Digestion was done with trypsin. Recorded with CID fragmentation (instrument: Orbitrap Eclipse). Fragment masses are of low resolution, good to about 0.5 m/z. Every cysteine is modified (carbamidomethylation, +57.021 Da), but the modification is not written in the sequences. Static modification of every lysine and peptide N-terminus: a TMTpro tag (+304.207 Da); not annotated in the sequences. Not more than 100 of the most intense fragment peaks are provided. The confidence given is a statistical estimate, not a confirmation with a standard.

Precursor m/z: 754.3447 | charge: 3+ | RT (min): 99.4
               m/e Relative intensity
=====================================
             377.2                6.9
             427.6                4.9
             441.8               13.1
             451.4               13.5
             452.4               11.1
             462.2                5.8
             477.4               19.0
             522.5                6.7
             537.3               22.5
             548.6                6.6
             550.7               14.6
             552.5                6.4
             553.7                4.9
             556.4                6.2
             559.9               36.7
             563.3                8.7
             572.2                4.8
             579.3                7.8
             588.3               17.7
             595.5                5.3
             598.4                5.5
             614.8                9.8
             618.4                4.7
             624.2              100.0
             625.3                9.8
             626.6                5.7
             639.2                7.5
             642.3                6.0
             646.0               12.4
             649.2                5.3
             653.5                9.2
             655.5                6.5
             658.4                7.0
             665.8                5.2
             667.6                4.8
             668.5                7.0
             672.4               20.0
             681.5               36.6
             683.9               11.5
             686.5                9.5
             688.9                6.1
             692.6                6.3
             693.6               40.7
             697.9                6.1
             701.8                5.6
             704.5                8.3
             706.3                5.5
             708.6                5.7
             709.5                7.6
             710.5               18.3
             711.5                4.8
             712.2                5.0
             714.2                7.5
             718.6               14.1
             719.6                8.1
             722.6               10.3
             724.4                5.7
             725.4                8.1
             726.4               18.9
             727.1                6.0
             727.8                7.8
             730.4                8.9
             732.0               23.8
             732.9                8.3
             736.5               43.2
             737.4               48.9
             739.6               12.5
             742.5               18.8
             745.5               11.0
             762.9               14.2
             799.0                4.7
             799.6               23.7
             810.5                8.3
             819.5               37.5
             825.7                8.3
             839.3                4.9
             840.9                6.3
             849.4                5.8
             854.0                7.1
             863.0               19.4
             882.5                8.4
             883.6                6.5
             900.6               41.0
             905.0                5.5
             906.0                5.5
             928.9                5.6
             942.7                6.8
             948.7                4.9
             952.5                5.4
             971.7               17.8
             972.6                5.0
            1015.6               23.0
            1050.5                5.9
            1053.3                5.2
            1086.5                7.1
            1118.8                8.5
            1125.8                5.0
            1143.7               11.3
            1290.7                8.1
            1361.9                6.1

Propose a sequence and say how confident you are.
{"MSYLTAM(+15.99)GADYLSCDSR": "98%"}

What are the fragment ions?
y3 at 377.2, y4 at 537.3, y6 at 737.4, y8 at 1015.6, y9 at 1086.5, y10 at 1143.7, y11 at 1290.7, y11++ at 646.0, y13++ at 732.0, b3 at 686.5, b4 at 799.6, b6 at 971.7, b7 at 1118.8, b7++ at 559.9, b8++ at 588.3, b11++ at 762.9, b12++ at 819.5, b13++ at 863.0, b3-H2O at 668.5, b12-H2O++ at 810.5, a3 at 658.4, b9++ or y5 at 624.2, y12-H2O++ or b10-H2O++ at 672.4, y12++ or b10++ at 681.5, b5-H2O or y7-H2O at 882.5, y7 or b5 at 900.6, b6 iso1 at 972.6